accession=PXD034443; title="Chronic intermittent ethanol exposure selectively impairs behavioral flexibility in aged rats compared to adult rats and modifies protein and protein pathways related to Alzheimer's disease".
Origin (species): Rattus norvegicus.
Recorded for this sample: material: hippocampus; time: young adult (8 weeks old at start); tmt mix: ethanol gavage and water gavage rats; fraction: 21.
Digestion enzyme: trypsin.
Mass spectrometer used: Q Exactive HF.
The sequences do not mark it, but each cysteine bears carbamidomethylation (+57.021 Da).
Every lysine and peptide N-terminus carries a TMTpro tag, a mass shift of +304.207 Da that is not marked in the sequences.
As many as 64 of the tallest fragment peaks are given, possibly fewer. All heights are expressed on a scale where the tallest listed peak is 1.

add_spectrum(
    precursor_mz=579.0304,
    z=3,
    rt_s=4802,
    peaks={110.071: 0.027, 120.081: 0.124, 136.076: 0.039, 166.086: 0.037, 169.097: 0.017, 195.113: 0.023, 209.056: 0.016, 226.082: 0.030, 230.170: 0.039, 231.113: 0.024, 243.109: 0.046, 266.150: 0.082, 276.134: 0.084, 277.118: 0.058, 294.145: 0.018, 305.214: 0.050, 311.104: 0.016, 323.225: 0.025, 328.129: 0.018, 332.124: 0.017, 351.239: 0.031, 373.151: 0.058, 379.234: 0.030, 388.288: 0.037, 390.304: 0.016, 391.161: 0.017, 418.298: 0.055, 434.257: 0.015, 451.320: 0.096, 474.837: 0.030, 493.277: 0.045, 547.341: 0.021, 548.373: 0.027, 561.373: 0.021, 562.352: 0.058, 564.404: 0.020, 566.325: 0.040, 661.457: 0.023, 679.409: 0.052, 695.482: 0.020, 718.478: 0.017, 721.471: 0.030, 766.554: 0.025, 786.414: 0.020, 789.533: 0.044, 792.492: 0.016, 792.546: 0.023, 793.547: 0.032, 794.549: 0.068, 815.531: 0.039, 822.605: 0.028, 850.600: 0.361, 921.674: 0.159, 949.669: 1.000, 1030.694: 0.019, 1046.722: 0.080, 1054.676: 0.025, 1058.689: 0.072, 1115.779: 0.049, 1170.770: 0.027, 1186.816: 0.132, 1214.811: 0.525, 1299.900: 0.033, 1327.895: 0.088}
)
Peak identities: y1+ (451.320); y2+ (564.404); y3+ (661.457); y4+ (718.478); y5+ (815.531); b2+ (566.325); b3+ (679.409); b4+ (792.492); imm(F) (120.081); cleaved tag (305.214)
Best hit: FNIIQPGPIK (90%)
Modifications: only the fixed ones | Chemical formula: C70[13C]14H137N15[15N]4O19 | Precursor error: +0.3 ppm | Explained intensity: 11% | Protein: 2,4-dienoyl-CoA reductase [(3E)-enoyl-CoA-producing], mitochondrial (Decr1, Q64591) | Residues: 235-244 | Taxon: Rattus norvegicus